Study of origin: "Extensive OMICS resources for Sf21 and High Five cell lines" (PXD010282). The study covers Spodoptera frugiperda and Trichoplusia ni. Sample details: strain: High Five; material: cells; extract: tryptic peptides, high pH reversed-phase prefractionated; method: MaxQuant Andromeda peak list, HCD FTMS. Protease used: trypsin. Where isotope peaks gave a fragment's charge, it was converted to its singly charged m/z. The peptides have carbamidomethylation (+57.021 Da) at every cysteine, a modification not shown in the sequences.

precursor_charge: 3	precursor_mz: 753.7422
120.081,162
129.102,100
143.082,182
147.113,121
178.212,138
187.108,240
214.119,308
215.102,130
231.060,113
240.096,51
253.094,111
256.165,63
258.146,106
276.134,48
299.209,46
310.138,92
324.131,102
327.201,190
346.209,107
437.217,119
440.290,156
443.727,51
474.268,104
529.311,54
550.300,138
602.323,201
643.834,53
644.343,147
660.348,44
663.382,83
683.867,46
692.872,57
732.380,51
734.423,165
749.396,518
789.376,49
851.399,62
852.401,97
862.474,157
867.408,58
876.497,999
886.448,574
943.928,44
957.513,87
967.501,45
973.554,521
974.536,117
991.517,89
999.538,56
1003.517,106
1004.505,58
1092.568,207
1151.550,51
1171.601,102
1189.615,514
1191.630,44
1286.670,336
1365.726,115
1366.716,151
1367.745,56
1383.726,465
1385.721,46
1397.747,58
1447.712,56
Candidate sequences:
1) AAALLLAHDPPPTELFQQAQK	99%
Modifications: none; Elemental formula: C103H163N27O30; Calculated monoisotopic mass: 2258.2059 Da; Precursor mass error: -0.5 ppm; Backbone bonds with an ion: 15 of 20; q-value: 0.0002; Precursor neutral mass: 2258.205 Da; Stretches of unproven order: L6-D9, A19-Q20
Explained peaks:
120.081,162 = F immonium
129.102,100 = y1-H2O
143.082,182 = b2
147.113,121 = y1
178.212,138 = ?
187.108,240 = ?
214.119,308 = b3
215.102,130 = ?
231.060,113 = ?
240.096,51 = ?
253.094,111 = internal HD
256.165,63 = internal AAL
258.146,106 = y2-NH3
276.134,48 = internal FQ
299.209,46 = a4
310.138,92 = internal DPP
324.131,102 = internal AHD
327.201,190 = b4
346.209,107 = y3
437.217,119 = internal LAHD
440.290,156 = b5
443.727,51 = ?
474.268,104 = y4
529.311,54 = ?
550.300,138 = ?
602.323,201 = y5
643.834,53 = y11 2+
644.343,147 = ?
660.348,44 = ?
663.382,83 = ?
683.867,46 = y12-NH3 2+
692.872,57 = ?
732.380,51 = y6-NH3
734.423,165 = ?
749.396,518 = y6
789.376,49 = ?
851.399,62 = ?
852.401,97 = ?
862.474,157 = y7
867.408,58 = ?
876.497,999 = b9
886.448,574 = ?
943.928,44 = ?
957.513,87 = b18 2+
967.501,45 = ?
973.554,521 = b10
974.536,117 = ?
991.517,89 = y8
999.538,56 = ?
1003.517,106 = ?
1004.505,58 = ?
1092.568,207 = y9
1151.550,51 = ?
1171.601,102 = y10-H2O
1189.615,514 = y10
1191.630,44 = ?
1286.670,336 = y11
1365.726,115 = y12-H2O
1366.716,151 = y12-NH3
1367.745,56 = ?
1383.726,465 = y12
1385.721,46 = ?
1397.747,58 = b14
1447.712,56 = ?